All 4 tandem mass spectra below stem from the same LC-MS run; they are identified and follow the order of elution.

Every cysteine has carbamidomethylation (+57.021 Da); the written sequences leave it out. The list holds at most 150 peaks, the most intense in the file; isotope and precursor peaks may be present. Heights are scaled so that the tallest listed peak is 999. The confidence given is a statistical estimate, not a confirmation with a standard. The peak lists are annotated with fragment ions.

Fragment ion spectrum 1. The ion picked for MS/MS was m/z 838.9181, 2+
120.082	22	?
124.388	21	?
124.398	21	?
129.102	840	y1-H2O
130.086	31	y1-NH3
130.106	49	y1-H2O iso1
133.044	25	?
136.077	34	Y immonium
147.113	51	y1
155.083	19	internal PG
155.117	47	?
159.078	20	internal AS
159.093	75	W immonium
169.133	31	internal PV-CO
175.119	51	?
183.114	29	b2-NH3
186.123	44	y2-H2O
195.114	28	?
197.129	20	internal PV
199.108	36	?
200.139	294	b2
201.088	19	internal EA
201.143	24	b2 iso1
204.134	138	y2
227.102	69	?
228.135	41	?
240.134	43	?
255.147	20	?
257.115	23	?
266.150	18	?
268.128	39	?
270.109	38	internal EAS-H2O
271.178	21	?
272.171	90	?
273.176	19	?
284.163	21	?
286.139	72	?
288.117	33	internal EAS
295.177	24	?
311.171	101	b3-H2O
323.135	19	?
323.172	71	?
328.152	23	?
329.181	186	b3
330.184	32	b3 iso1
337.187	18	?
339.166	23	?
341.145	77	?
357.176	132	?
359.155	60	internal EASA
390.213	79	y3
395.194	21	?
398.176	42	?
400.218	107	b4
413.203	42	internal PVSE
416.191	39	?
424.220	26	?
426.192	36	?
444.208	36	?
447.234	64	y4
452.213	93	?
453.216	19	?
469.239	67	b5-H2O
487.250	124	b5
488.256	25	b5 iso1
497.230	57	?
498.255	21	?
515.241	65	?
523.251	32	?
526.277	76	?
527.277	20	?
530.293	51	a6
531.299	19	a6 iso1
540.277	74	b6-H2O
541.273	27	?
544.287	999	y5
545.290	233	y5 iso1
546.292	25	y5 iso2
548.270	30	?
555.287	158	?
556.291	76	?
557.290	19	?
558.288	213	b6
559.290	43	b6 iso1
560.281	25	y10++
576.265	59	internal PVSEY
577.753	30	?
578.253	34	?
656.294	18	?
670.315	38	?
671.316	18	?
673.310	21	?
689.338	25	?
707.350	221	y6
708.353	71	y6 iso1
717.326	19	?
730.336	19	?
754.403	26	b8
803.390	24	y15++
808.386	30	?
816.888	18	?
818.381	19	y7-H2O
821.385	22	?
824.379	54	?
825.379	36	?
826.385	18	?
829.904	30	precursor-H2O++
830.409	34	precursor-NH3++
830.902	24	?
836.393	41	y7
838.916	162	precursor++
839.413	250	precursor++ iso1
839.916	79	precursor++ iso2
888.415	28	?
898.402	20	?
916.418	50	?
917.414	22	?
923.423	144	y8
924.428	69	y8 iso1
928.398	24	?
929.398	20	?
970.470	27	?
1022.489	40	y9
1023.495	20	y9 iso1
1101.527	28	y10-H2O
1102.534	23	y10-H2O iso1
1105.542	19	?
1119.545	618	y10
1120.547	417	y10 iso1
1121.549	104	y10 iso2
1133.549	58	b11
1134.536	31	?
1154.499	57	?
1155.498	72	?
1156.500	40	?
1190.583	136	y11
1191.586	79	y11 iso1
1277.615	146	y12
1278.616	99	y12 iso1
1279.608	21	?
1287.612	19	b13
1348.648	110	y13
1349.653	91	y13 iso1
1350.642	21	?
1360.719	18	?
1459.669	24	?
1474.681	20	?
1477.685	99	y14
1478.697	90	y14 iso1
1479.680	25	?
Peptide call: AKEASAPVSEYPGWGK
Match probability: 99%
Elemental formula: C76H113N19O24
Residues whose order the peaks leave open: none

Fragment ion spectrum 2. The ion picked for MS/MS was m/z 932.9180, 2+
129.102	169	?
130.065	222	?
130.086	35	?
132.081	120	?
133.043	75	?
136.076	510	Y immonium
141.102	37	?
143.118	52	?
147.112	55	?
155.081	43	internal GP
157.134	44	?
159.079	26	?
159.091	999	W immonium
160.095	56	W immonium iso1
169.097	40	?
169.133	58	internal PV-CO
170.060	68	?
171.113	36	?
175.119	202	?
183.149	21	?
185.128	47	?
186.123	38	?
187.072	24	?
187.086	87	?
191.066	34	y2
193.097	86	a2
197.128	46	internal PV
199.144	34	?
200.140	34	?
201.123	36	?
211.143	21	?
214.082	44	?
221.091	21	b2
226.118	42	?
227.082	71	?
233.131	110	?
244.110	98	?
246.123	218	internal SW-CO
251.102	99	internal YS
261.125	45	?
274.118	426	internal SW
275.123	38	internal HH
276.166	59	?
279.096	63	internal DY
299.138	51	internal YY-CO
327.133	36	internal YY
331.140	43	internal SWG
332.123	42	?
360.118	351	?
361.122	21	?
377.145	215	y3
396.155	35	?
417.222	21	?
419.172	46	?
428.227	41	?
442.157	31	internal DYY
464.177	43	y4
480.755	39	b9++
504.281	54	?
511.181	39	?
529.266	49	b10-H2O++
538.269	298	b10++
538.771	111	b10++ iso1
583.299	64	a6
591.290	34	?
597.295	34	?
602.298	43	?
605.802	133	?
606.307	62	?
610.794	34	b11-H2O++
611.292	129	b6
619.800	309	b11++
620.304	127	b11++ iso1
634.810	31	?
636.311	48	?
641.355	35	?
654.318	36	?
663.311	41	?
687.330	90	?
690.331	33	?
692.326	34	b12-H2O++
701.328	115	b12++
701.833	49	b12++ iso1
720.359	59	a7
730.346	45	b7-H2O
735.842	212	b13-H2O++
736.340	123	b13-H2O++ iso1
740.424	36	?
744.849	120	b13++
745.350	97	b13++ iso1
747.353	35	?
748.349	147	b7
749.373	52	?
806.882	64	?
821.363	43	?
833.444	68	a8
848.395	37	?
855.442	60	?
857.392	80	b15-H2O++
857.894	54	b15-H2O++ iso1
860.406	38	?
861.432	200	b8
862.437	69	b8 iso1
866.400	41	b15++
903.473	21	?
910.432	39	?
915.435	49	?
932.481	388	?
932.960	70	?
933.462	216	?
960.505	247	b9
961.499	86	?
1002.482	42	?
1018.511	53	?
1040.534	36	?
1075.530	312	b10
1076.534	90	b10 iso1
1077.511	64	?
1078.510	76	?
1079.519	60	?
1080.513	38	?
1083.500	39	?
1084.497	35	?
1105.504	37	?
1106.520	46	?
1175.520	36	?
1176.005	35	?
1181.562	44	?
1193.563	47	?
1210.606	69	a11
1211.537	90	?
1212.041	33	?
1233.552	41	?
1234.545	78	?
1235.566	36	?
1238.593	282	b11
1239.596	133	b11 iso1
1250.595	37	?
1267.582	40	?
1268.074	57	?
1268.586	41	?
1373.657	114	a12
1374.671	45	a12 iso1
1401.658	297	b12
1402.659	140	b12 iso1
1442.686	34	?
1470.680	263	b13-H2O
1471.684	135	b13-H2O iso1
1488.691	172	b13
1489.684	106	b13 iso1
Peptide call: GYGPVHHLVDYYSWGD
Match probability: 99%
Elemental formula: C88H113N21O25
Residues whose order the peaks leave open: G1-Y2, G3-H6

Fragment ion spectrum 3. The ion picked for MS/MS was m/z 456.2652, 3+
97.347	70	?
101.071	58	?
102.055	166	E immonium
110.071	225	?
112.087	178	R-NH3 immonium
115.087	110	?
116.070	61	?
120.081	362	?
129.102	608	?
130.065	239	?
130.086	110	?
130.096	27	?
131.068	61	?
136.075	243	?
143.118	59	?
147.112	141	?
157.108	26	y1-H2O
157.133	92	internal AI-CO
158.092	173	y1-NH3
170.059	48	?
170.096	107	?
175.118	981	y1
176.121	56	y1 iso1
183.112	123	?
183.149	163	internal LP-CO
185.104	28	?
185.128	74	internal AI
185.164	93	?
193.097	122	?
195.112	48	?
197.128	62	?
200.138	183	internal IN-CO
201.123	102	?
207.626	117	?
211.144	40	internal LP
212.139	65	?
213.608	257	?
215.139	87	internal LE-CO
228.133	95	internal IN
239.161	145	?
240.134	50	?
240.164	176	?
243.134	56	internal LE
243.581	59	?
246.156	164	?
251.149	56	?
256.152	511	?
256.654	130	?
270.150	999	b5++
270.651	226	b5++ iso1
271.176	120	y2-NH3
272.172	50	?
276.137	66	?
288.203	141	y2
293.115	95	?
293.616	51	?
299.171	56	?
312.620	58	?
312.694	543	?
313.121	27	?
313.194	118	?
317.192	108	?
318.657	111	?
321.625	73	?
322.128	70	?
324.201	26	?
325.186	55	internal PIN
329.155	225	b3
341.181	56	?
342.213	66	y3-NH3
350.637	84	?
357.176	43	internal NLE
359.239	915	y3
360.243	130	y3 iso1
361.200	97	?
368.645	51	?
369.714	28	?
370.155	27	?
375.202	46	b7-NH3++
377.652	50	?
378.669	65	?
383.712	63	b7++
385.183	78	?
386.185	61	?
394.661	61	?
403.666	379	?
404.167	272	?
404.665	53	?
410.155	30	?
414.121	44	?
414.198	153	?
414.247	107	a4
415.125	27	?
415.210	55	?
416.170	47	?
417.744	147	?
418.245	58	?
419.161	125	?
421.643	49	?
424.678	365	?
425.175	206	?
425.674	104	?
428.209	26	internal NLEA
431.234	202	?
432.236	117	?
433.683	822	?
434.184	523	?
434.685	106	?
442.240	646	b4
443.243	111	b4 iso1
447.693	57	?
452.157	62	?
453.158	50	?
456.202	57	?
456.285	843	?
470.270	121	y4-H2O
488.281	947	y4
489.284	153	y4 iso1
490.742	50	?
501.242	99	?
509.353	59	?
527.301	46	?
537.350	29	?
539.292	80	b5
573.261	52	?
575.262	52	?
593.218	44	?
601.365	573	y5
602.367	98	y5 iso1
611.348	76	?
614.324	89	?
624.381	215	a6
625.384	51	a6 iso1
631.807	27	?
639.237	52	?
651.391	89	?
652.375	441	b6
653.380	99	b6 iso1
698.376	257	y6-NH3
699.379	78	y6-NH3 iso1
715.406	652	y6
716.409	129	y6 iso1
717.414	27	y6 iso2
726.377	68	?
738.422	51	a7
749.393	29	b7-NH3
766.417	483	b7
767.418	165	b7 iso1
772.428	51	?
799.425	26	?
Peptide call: DGRLPINLEAIR
Match probability: 99%
Elemental formula: C59H103N19O18
Residues whose order the peaks leave open: D1-R3

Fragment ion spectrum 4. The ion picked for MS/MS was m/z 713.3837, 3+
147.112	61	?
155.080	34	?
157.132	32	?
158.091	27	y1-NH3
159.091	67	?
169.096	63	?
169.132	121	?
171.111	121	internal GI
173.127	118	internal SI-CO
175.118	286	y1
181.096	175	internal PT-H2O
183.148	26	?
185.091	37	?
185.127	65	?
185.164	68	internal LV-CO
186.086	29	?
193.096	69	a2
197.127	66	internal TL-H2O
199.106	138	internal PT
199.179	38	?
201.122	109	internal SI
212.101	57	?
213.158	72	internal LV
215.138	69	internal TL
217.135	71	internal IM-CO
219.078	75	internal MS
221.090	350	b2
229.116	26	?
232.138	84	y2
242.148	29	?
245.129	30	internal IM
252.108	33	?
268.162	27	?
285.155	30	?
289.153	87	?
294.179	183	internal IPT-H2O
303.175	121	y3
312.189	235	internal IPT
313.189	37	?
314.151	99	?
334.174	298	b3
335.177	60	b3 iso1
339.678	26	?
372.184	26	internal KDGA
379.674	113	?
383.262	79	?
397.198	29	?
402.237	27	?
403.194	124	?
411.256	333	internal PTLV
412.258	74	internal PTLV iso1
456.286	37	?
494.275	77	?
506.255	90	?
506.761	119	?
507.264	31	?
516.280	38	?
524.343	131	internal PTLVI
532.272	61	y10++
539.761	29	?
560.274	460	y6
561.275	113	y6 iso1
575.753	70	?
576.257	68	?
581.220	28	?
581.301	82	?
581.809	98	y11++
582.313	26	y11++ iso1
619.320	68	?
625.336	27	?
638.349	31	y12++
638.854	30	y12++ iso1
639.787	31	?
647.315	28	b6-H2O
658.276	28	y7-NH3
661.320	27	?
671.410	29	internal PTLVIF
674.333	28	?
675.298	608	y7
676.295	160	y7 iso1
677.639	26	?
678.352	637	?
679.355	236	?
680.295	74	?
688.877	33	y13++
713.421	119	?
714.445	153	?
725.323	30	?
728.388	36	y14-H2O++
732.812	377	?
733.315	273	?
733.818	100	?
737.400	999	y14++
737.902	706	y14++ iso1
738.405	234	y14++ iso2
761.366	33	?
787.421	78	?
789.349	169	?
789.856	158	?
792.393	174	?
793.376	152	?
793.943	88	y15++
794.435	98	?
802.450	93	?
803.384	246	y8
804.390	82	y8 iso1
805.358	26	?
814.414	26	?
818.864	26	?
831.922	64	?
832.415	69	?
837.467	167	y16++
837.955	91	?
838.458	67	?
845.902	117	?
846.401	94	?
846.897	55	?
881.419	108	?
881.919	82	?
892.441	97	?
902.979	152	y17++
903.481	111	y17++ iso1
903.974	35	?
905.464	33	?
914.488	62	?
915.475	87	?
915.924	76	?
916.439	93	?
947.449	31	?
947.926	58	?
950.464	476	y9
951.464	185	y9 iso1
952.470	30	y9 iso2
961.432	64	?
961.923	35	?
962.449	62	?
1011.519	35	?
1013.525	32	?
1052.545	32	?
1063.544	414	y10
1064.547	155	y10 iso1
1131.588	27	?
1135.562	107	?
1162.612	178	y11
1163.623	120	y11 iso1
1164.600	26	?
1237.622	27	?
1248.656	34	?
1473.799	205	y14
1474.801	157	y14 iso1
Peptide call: YGIMSIPTLVIFKDGAEAGR
Match probability: 99%
Elemental formula: C97H156N24O28S
Residues whose order the peaks leave open: Y1-G2, G15-E17

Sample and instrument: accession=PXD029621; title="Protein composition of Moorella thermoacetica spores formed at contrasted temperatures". This one is from Moorella thermoacetica ATCC 39073. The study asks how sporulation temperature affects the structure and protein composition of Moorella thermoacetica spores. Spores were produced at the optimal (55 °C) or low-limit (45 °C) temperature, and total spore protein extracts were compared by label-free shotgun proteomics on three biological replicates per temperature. The peptides come from proteins digested with trypsin. The spectra come from Exactive Plus, and fragmentation was by HCD.